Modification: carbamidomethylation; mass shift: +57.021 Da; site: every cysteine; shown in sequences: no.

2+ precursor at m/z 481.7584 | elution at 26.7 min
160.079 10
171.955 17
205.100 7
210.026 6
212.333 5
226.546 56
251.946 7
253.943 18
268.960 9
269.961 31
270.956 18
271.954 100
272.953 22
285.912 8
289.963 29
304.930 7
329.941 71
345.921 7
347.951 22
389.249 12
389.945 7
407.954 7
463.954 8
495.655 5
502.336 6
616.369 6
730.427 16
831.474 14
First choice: MTNNIITR
Certainty: 90%
Could also be: none
Elemental formula: C39H71N13O13S; Calculated mass: 961.5015 Da; Explained intensity: 11%; Backbone bonds with an ion: 5 of 7; Organism: Fervidobacterium gondwanense; Observed mass: 961.502 Da
Fragment matches: [(205.100, "a2"), (389.249, "y3"), (502.336, "y4"), (616.369, "y5"), (730.427, "y6"), (831.474, "y7")]

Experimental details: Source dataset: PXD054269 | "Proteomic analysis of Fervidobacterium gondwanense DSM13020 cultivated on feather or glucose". The analysed material came from Fervidobacterium gondwanense DSM 13020. Conditions of this sample: strain: DSM 13020; genome: CP126501. Peptides were produced with trypsin as the protease. Which instrument? Orbitrap Exploris 480.